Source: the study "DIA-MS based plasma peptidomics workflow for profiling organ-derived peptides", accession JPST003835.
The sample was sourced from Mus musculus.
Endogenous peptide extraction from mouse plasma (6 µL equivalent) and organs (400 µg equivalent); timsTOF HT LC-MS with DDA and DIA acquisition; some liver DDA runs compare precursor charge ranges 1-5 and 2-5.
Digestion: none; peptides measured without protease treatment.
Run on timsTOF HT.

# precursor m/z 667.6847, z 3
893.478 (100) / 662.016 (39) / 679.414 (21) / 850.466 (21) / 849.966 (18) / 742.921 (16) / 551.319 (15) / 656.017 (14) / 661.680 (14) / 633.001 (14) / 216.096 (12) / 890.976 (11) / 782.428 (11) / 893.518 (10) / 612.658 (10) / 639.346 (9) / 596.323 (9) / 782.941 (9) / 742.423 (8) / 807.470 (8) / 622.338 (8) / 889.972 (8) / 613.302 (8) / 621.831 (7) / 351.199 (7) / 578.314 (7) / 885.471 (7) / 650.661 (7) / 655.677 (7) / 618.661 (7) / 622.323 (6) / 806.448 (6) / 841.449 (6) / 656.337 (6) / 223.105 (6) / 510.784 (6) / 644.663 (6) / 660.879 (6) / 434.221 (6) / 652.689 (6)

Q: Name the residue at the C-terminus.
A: Phenylalanine (F)

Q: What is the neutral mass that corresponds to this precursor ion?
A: 2000.032 Da, where the mass equals 3 times (m/z − 1.00728).

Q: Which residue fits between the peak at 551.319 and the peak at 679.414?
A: The residue matching the gap of 128.095 is lysine (K), residue mass 128.095.

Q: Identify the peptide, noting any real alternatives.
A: SQSSQLKSYGQQKSLKGF
Confidence: very high, 99%
Lower-ranked matches: none found

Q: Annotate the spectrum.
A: b2+ at 216.096, y2+ at 223.105, y3+ at 351.199, y5+ at 551.319, y10++ at 578.314, b6-H2O+ at 613.302, y11++ at 621.831, y11++ M+1 at 622.338, prec-H2O+++ at 661.680, prec-NH3+++ at 662.016, y6+ at 679.414, y13++ at 742.423, y14++ at 806.448, y7+ at 807.470, y15-NH3++ at 841.449, y15++ at 849.966, y15++ M+1 at 850.466, b16++ at 889.972, y16++ at 893.478

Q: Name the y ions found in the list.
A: y2, y3, y5, y6, y7, y10, y11, y13, y14, y15 and y16.

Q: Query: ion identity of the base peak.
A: Identity of m/z 893.478: y16++ - the last 16 residues (SSQLKSYGQQKSLKGF), charge 2+.